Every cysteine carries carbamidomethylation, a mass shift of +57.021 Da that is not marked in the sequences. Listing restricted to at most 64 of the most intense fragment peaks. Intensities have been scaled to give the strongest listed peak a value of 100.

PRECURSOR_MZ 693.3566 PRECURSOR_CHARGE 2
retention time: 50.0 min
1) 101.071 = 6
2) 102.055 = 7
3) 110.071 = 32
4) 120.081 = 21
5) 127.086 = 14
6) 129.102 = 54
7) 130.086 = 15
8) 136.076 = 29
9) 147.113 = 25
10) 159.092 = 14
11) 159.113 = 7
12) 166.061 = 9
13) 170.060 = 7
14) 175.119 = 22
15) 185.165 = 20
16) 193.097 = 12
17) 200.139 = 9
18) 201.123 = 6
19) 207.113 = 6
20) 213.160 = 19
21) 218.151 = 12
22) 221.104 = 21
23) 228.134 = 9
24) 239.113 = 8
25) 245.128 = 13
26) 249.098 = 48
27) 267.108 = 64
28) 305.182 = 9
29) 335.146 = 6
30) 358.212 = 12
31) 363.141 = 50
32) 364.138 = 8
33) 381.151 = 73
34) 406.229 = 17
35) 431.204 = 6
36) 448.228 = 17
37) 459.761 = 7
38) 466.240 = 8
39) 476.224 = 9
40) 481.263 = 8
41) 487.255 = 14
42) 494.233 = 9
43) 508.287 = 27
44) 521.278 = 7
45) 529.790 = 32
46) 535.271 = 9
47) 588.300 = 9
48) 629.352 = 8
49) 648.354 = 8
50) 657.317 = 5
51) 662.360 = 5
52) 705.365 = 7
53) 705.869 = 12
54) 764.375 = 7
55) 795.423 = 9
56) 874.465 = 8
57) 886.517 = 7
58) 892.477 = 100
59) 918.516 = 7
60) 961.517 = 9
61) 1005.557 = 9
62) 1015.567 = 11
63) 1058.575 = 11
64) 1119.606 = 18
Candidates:
  EHNIPFLETSAK (prob. 99%)
Calculated monoisotopic mass: 1384.6987 Da; Error: -0.0 ppm; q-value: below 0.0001; Precursor neutral mass: 1384.699 Da; Order not fixed by the main ion series: E1-H2
Assigned peaks: 102.06 = a1, 110.07 = Imm-H, 120.08 = Imm-F, 129.10 = y1-H2O, 130.09 = y1-NH3, 147.11 = y1, 200.14 = y2-H2O, 201.12 = y2-NH3, 218.15 = y2, 228.13 = int. NI, 239.11 = a2, 245.13 = int. PF, 249.10 = b2-H2O, 267.11 = b2, 305.18 = y3, 358.21 = int. IPF, 363.14 = b3-H2O, 381.15 = b3, 406.23 = y4, 466.24 = a4, 476.22 = b4-H2O, 487.26 = int. PFLE, 494.23 = b4, 535.27 = y5, 588.30 = int. PFLET, 648.35 = y6, 795.42 = y7, 874.47 = y8-H2O, 892.48 = y8, 1005.56 = y9, 1119.61 = y10

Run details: The biological material was derived from Dreissena polymorpha. Proteolysis was carried out with trypsin. Note that the instrument was Q Exactive.